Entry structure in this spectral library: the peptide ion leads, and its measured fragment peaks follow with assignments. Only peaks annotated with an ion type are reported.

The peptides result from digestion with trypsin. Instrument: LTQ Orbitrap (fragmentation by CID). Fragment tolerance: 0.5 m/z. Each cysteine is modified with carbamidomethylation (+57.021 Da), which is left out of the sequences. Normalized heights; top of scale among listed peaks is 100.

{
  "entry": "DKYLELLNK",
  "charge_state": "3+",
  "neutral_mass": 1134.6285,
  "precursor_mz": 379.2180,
  "mass": [325.27, 487.37, 649.40, 244.17, 261.12, 520.42, 226.09, 631.31, 147.10, 357.34, 488.47, 616.53, 316.18, 299.80, 762.41, 308.76, 407.38, 650.47, 374.30, 187.69, 136.05, 447.08],
  "h": [100, 91, 58, 57, 26, 26, 12, 11, 10, 10, 9, 9, 8, 7, 6, 6, 6, 5, 5, 5, 5, 5],
  "assignment": ["b5(2+)", "y4", "b5", "b2 or y4(2+)", "y2", "b4", "b2-18", "b5-18", "y1", "y3-17", "y4 M+1", "y5", "b5-18(2+)", "y5-18(2+)", "b6", "y5(2+)", "b3", "b5 M+1", "y3", "y3(2+)", "Imm-Y", "y7(2+)"]
}
Probability: 99%

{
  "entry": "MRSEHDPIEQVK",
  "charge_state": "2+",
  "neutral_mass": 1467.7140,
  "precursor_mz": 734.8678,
  "mass": [756.36, 713.49, 662.21, 757.39, 612.31, 1095.54, 714.56, 641.30, 504.40, 966.66, 1322.70, 503.40, 965.62, 1223.51, 828.54, 374.45, 1096.61, 1323.53, 1224.52, 695.52, 739.39],
  "h": [100, 69, 29, 21, 17, 16, 16, 8, 7, 7, 6, 5, 4, 4, 4, 4, 3, 3, 3, 3, 3],
  "assignment": ["b6", "y6", "b11(2+)", "b6 M+1", "b10(2+)", "b9", "y6 M+1", "b5", "b4", "b8", "b11", "y4", "y8", "b10", "y7", "y3", "b9 M+1", "b11 M+1", "b10 M+1", "y6-18", "b6-17"]
}
Probability: 99%

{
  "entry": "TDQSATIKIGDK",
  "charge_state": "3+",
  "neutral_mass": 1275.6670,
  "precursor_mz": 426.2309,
  "mass": [530.83, 588.60, 467.06, 216.96, 579.65, 387.87, 189.08, 565.93, 129.10, 147.11],
  "h": [100, 43, 37, 22, 14, 6, 5, 5, 4, 4],
  "assignment": ["y10(2+)", "y11(2+)", "y9(2+)", "b2 or y4(2+)", "y11-18(2+) or y11-17(2+)", "y7(2+)", "a2", "b11(2+)", "y1-18", "y1"]
}
Probability: 99%